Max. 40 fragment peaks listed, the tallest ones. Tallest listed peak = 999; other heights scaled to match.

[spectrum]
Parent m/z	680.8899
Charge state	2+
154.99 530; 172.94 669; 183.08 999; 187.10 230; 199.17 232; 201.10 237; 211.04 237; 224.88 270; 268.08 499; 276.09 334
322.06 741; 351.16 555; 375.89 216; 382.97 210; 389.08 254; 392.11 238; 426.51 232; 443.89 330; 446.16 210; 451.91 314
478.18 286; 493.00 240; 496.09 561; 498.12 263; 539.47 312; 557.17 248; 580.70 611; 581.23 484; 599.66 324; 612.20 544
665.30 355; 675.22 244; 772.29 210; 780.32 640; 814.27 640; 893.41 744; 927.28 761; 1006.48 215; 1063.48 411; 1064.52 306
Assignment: SLPGIIDYLLEK - near certain, 99%
PTMs: none
Elemental formula: C64H105N13O19
Theoretical neutral mass: 1359.7650 Da
Share of listed intensity explained: 36%
Bonds covered: 8 of 11
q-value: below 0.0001
Protein match: CobQ/CobB/MinD/ParA nucleotide binding domain-containing protein (Tery_0703, Q118D7)
Location: 197-208
Order not fixed by the main ion series: S1-L2, Y8-L9, E11-K12
Identified fragments: a_2 = 172.94 | b_2-18 = 183.08 | b_2 = 201.10 | y_2 = 276.09 | y_3 = 389.08 | y_10^2 = 580.70 | y_5 = 665.30 | y_6 = 780.32 | y_7 = 893.41 | y_8 = 1006.48 | y_9 = 1063.48 | y_9 M+1 = 1064.52

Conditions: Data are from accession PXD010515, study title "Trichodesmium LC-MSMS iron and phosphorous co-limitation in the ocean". This one is from Trichodesmium erythraeum IMS101. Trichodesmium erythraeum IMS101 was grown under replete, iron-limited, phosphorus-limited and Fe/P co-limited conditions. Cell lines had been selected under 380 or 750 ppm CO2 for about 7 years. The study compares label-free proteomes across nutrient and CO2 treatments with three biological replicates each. Experimental condition: strain: IMS101. Enzyme: trypsin. Source instrument: Orbitrap Fusion. Expect fragment mass errors of up to 0.5 m/z.